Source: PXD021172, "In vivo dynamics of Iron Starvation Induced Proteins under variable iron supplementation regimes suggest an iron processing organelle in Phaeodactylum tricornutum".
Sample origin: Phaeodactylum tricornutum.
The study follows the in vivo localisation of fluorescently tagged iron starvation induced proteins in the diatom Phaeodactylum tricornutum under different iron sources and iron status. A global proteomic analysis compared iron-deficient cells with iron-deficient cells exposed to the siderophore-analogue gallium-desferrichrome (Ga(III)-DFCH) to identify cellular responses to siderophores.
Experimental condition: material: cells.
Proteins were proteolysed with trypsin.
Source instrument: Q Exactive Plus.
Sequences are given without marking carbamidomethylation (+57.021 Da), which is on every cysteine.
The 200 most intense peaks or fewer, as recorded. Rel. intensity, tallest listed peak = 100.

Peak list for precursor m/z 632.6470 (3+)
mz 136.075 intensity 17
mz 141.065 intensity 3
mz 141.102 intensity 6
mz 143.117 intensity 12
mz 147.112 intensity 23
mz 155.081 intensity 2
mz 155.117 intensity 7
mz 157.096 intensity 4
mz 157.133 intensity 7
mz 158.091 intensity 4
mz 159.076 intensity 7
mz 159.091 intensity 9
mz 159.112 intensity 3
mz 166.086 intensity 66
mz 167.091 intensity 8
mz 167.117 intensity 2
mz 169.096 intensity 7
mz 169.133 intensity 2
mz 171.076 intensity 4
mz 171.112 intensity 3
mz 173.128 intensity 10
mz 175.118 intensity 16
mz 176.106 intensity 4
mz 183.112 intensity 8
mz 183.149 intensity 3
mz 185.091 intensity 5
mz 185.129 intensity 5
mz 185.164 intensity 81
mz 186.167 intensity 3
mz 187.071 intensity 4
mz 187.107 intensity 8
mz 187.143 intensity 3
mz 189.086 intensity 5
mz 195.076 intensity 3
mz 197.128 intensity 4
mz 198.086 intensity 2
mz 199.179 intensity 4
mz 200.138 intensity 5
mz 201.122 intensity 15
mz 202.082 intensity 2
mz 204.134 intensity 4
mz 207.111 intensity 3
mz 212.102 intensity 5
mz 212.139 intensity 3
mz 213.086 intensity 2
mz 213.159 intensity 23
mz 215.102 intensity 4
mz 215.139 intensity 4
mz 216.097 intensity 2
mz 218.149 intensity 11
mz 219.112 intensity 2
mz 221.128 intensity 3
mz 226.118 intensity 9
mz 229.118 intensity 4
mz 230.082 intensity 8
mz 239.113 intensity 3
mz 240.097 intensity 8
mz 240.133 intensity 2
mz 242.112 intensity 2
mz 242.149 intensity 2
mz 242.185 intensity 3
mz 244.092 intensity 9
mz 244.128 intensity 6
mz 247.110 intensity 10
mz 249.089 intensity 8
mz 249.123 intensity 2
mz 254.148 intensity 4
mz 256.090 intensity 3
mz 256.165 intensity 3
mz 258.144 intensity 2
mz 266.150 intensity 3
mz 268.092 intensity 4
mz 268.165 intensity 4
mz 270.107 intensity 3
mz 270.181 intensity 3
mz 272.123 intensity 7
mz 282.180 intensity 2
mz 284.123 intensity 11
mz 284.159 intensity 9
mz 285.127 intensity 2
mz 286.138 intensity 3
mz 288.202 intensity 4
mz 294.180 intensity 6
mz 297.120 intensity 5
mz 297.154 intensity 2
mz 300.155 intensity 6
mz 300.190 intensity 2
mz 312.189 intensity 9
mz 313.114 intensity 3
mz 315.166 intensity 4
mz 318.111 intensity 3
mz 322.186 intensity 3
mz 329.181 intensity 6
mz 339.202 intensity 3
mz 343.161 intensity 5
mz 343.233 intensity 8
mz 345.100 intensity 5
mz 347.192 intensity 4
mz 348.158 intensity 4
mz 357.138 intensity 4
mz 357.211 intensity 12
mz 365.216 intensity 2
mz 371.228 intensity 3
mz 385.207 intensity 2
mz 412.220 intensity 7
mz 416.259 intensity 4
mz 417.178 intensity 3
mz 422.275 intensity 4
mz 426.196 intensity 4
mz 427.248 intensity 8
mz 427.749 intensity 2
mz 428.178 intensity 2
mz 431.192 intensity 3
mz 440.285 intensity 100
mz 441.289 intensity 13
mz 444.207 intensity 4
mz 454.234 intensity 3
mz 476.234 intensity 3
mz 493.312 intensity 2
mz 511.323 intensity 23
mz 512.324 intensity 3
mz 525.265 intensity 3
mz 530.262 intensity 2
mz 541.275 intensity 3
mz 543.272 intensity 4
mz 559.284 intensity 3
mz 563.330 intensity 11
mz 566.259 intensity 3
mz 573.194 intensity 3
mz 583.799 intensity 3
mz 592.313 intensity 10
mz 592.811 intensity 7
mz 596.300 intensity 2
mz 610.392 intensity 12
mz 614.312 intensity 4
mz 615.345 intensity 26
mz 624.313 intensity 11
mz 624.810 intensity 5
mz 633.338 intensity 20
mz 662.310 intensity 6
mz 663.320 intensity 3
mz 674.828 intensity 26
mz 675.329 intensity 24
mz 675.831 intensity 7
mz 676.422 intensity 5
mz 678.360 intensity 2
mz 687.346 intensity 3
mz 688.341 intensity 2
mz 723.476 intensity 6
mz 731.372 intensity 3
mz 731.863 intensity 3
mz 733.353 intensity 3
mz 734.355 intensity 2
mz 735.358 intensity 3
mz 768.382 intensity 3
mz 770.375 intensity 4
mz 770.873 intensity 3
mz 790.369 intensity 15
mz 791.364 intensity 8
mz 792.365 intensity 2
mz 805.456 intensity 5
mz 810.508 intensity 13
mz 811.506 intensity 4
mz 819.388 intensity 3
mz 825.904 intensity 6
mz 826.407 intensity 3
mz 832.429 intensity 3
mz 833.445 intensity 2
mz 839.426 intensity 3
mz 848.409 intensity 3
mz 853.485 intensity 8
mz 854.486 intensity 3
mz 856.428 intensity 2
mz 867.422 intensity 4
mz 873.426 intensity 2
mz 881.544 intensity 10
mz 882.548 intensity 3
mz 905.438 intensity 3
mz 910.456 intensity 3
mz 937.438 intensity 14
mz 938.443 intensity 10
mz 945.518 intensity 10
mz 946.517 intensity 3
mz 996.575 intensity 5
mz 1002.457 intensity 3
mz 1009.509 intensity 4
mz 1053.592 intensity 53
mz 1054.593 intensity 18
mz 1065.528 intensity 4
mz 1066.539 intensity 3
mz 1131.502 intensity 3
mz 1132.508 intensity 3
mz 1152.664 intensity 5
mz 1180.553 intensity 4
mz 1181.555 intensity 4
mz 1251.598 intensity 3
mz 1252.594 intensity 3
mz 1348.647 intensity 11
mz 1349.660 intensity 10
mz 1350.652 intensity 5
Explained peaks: y1 at 147.112, Imm-W at 159.091, b2-CH4SO at 183.112, y2-H2O at 200.138, y2-NH3 at 201.122, y2 at 218.149, b2 at 247.110, b3-CH4SO at 284.159, y3-H2O at 329.181, y3 at 347.192, b3 at 348.158, b4-H2O at 417.178, y4 at 476.234, b5-H2O at 530.262, y5 at 662.310, y12++ at 674.828, y12++ iso1 at 675.329, y12++ iso2 at 675.831, y13++ at 731.372, y6 at 733.353, y6 iso1 at 734.355, y7 at 790.369, y8 at 937.438, y8 iso1 at 938.443, y9 at 1065.528, y9 iso1 at 1066.539, y10 at 1180.553, y10 iso1 at 1181.555, y11 at 1251.598, y11 iso1 at 1252.594, y12 at 1348.647, y12 iso1 at 1349.660, y12 iso2 at 1350.652
Candidate: VM(ox)TSLPADKFGAWEEAK
Conf.: near certain, 99%
Could also be: none found
Mods: oxidation on M2
Formula: C85H130N20O27S
Monoisotopic mass: 1894.9135 Da
Error: +3.0 ppm
Matched intensity: 19%
Cleavages seen: 15 of 16
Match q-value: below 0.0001
Source protein: Uncharacterized protein (PHATRDRAFT_44724, B7FVE9)
Residues: 95-111
Protein's organism: Phaeodactylum tricornutum
Precursor neutral mass: 1894.919 Da
Probably mixed in: LVGDASLVAPPVK (2+, m/z 633.38): b2 at 213.159, b3 at 270.181, y3 at 343.233, b4 at 385.207, y4 at 440.285, y5 at 511.323, b6 at 543.272, y6 at 610.392, y7 at 723.476, y8 at 810.508, y9 at 881.544, y10 at 996.575, y11 at 1053.592, y12 at 1152.664